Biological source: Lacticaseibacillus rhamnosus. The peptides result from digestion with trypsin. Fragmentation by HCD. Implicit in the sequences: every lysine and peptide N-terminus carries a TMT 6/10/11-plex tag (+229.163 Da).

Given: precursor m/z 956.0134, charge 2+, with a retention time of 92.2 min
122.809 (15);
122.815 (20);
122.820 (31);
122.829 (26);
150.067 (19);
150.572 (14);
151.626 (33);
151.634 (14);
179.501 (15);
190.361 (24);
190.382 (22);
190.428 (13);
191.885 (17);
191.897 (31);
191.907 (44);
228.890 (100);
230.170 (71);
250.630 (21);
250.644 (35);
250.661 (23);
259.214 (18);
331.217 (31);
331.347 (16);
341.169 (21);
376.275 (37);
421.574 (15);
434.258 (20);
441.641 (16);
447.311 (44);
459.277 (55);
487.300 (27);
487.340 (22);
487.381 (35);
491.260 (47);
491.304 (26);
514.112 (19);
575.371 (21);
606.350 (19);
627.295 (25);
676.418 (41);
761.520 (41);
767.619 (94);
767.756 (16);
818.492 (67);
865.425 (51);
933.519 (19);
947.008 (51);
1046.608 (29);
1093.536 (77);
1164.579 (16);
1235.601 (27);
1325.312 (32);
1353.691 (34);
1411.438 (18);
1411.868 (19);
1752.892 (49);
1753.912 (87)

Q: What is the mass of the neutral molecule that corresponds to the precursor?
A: 1910.012 Da, which is the difference m/z − 1.00728 multiplied by 2.

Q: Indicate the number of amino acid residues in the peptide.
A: Length: 14 residues.

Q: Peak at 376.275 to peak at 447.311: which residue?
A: The gap equals 71.036 and corresponds to alanine (A), which has a residue mass of 71.037.

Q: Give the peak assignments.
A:
230.170: intact tag
331.217: b1
376.275: y1
447.311: y2
459.277: b2
575.371: y3
606.350: b3
676.418: y4
818.492: y6
865.425: b6
933.519: y7
947.008: prec-H2O(2+)
1046.608: y8
1093.536: b8
1164.579: b9
1235.601: b10

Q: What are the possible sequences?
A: TQFGSDLDAATQAK (almost certain)

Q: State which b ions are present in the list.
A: b1, b2, b3, b6, b8, b9 and b10.

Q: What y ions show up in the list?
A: y1, y2, y3, y4, y6, y7 and y8.

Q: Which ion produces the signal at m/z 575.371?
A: The ion at m/z 575.371 is y3, corresponding to the last 3 residues (QAK), charge 1+.